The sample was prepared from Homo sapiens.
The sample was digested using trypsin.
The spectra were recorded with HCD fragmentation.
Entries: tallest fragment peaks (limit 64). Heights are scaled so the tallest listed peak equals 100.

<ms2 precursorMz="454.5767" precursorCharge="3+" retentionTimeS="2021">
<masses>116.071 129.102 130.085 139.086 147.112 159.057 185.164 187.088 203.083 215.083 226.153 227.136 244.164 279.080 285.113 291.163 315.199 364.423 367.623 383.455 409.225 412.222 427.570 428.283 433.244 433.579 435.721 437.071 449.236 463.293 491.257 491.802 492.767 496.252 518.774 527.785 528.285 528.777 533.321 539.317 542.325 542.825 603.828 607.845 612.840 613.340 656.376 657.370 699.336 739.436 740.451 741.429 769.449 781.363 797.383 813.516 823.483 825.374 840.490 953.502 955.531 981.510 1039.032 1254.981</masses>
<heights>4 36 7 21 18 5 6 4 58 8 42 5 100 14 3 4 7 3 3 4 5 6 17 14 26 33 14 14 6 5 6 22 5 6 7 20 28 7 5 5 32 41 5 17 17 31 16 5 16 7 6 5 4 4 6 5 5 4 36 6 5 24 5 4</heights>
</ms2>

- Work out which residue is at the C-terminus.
  Residue: lysine (K).

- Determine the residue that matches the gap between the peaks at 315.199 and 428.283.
  It works out to 113.084, which fits leucine or isoleucine (L/I) (residue mass 113.084).

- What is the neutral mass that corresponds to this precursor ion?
  1360.708 Da, which is the difference m/z − 1.00728 multiplied by 3.

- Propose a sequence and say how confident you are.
  M(+15.99)MTGLRVELAPK
Certainty: 0.90
Other possibilities: MM(+15.99)TGLRVELAPK (prob. 0.05)

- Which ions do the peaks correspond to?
  147.112 -> y1 | 244.164 -> y2 | 315.199 -> y3 | 428.283 -> y4 | 463.293 -> y8(2+) | 491.802 -> y9(2+) | 542.325 -> y10(2+) | 607.845 -> y11(2+) | 279.080 -> b2 | 129.102 -> y1-H2O | 130.085 -> y1-NH3 | 226.153 -> y2-H2O | 227.136 -> y2-NH3 | 539.317 -> y5-H2O | 533.321 -> y10-H2O(2+) | 215.083 -> b2-CH4SO | 433.244 -> prec-CH4SO(3+) | 433.579 -> prec-CH4SO(3+) 13C | 542.825 -> y10(2+) 13C

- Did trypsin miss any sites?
  Yes, 1; the enzyme did not cut after R6.

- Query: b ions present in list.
  b2.